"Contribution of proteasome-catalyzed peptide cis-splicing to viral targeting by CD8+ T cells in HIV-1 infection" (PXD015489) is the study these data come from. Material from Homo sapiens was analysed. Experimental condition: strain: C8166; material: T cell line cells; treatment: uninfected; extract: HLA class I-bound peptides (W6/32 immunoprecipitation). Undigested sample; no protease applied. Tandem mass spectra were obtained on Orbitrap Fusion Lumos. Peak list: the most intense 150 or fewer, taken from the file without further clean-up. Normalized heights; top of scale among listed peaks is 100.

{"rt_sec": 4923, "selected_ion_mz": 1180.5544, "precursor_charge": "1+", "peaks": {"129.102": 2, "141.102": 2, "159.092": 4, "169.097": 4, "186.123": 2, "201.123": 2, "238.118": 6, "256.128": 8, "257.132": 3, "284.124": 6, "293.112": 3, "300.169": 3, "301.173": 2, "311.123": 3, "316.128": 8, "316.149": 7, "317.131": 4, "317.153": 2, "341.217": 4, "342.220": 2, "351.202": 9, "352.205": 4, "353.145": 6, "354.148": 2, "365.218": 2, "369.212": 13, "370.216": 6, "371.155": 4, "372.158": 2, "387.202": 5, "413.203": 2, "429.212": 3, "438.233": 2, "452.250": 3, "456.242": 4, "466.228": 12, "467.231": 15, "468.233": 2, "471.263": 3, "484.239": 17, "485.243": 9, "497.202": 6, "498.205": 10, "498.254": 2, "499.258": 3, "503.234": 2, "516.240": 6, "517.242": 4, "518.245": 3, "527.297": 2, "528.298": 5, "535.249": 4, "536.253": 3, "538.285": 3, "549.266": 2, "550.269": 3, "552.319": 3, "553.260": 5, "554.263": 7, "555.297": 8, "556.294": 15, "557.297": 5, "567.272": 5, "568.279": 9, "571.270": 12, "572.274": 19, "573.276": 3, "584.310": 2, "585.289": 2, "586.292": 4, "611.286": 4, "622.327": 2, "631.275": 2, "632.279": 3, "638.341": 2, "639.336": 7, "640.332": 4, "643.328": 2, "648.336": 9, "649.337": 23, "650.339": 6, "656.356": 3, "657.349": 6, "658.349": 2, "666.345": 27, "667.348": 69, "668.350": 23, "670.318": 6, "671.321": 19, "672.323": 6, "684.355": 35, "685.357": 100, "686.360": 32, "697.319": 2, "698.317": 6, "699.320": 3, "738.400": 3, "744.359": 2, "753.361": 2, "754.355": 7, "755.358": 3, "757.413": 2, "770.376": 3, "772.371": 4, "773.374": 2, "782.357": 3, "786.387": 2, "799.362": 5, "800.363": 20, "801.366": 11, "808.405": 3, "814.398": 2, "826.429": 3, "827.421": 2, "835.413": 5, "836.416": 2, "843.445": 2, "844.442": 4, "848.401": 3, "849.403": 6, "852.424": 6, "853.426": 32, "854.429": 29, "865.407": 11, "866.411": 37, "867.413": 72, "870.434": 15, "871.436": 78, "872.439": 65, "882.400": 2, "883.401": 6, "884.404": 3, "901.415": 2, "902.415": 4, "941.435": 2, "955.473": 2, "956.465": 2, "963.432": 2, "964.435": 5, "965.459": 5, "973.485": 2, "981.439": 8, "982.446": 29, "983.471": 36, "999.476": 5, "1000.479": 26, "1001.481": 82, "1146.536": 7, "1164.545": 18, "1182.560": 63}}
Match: TVDPASLWEY [90%]
Theoretical neutral mass: 1179.5448 Da
Error: +2.0 ppm
Intensity explained: 13%
Backbone bonds with an ion: 8 of 9
Precursor neutral mass: 1179.547 Da
Identified fragments: b7 = 684.355, b7-H2O = 666.345, b5 = 484.239, b8 = 870.434, b6 = 571.270, b5-H2O = 466.228, y7 = 865.407, b5 isotope = 485.243, b3 = 316.149, y3 = 497.202, b8-H2O = 852.424, b9 = 999.476, b6-H2O = 553.260, W immonium = 159.092, a5 = 456.242, y2 = 311.123, a7 = 656.356, y2-H2O = 293.112, b2 = 201.123, b3 isotope = 317.153, y5 = 697.319, b4 = 413.203